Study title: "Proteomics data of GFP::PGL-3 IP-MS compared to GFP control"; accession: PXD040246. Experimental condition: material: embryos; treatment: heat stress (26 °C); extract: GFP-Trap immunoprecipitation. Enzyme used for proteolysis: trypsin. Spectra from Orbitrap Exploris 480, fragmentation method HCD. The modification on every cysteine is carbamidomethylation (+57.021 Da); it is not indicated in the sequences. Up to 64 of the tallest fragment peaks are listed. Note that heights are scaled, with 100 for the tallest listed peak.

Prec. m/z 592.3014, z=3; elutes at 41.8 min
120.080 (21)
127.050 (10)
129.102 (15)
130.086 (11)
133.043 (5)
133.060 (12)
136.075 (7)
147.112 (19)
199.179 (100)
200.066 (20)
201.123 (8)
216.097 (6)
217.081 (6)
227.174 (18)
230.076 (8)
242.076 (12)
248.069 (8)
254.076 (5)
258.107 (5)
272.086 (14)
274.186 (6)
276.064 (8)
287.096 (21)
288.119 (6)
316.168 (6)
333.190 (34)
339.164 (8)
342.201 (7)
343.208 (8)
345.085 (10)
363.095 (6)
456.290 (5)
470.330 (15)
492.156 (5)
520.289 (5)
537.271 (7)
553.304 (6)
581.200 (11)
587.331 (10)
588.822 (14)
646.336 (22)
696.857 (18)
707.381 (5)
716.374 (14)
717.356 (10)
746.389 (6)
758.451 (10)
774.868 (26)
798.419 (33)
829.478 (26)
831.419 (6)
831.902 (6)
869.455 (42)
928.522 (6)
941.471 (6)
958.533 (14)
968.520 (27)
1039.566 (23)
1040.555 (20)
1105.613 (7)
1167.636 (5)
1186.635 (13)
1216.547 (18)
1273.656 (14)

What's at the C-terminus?
Lysine [K].

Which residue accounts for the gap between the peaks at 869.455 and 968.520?
The two peaks differ by 99.065; this matches valine (V), residue mass 99.068.

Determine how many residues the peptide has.
Residues: 15.

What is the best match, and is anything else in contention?
IIDCSFAVAPRPDWK, probability 0.99

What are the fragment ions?
a2 (199.18); y7 (869.46); y2 (333.19); y6 (798.42); y8 (968.52); y13++ (774.87); y9 (1039.57); immonium F (120.08); y1 (147.11); b2 (227.17); y1-H2O (129.10); y11 (1273.66); y10 (1186.64); y1-NH3 (130.09); y12++ (717.36); int(DCS-H2O) (345.09); int(DC) (276.06); int(CS) (248.07); b3 (342.20); y2-NH3 (316.17); y3-NH3++ (216.10); int(DCS) (363.10); y14++ (831.42); immonium C(cam) (133.04); y9++ (520.29)

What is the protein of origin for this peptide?
Putative thiosulfate sulfurtransferase mpst-1 (mpst-1, O17730), residues 28 to 42.